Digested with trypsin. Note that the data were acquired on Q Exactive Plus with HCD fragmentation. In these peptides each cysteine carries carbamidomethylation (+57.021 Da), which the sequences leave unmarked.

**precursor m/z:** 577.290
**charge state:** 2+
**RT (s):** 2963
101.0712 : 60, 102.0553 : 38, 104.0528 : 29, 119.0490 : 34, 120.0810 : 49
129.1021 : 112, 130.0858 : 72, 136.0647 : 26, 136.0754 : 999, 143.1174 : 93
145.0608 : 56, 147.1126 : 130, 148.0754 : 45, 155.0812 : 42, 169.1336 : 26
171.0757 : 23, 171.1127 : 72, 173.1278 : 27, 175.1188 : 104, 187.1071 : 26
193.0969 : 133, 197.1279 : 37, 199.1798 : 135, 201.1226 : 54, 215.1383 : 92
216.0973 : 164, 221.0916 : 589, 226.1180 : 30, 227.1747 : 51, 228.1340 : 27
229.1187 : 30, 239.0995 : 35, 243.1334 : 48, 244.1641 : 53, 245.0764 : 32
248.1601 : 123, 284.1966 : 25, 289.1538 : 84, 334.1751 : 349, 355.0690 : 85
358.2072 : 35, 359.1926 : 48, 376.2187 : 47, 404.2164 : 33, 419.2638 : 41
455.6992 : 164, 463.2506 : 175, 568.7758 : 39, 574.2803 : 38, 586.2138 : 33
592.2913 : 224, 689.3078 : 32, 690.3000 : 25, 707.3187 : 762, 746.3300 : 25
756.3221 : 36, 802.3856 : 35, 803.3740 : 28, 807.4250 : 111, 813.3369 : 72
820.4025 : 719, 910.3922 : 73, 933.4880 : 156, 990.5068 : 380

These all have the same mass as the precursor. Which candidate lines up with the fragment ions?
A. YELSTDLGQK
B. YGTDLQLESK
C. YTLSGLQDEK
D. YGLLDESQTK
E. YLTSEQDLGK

Answer: D
Matches among the b and y ions: 2 for A, 4 for B, 2 for C, 11 for D and 2 for E.

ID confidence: high
Fragment assignments:
147.11 → y1
248.16 → y2
376.22 → y3
463.25 → y4
592.29 → y5
707.32 → y6
820.40 → y7
933.49 → y8
990.51 → y9
221.09 → b2
334.18 → b3
129.10 → y1-H2O
130.09 → y1-NH3
358.21 → y3-H2O
359.19 → y3-NH3
574.28 → y5-H2O
689.31 → y6-H2O
802.39 → y7-H2O
803.37 → y7-NH3
193.10 → a2
568.78 → precursor-NH3²⁺
143.12 → int. GL-CO
171.11 → int. GL
199.18 → int. LL-CO
201.12 → int. LD-CO
216.10 → int. SQ
227.17 → int. LL
229.12 → int. LD
245.08 → int. DE
284.20 → int. GLL
101.07 → immonium Q
102.06 → immonium E
136.08 → immonium Y